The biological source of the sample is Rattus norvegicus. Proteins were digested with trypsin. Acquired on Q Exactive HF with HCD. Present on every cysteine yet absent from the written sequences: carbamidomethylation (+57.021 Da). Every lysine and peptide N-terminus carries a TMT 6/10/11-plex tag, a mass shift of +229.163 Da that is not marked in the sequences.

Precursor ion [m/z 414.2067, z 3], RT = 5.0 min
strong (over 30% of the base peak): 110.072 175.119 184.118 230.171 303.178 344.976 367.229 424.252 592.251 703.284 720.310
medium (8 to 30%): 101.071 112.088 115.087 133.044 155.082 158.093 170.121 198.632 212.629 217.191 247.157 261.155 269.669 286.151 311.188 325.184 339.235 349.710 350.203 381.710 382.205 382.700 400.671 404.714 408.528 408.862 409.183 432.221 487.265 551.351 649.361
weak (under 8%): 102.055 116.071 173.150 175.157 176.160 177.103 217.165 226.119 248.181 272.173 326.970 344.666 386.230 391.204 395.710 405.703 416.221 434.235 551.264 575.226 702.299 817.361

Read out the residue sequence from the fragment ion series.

Neutral mass 1239.598 Da (precursor m/z 414.2067, 3+).

y ions, from the C-terminus, starting at water plus a proton (19.018):
y1 175.119: +156.101 = R
y2 303.178: +128.059 = Q
y3 432.221: +129.043 = E
y4 592.251: +160.030 = C(+57.02)
y5 720.310: +128.059 = Q
y6 817.361: +97.051 = P
Whole peptide (MH+) minus the last y ion: 423.24 = tentatively G + H, after taking off the terminal +229.16, order unknown

b-ion series, N-terminus onward, starting at 1.007 (a proton):
b1 367.229: +366.222 = H with the terminal +229.16
b2 424.252: +57.023 = G
b4 649.361: +225.109 = tentatively P + Q, order unknown

Answer: the peptide is HGPQCEQR, with calculated mass 1239.598 Da.

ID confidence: 0.99
Interpreted peaks: [(101.071, "immonium Q"), (102.055, "immonium E"), (110.072, "immonium H"), (112.088, "immonium R-17"), (133.044, "immonium C(cam)"), (155.082, "int(GP)"), (158.093, "y1-17"), (175.119, "y1"), (184.118, "b1^2+"), (212.629, "b2^2+"), (226.119, "int(PQ)"), (230.171, "cleaved tag"), (261.155, "b3^2+"), (286.151, "y2-17"), (303.178, "y2"), (325.184, "b4^2+"), (339.235, "a1"), (367.229, "b1"), (400.671, "y6-17^2+"), (408.528, "precursor-17^3+"), (408.862, "precursor-17^3+ isotope"), (409.183, "y6^2+"), (424.252, "b2"), (432.221, "y3"), (575.226, "y4-17"), (592.251, "y4"), (649.361, "b4"), (702.299, "y5-18"), (703.284, "y5-17"), (720.310, "y5"), (817.361, "y6")]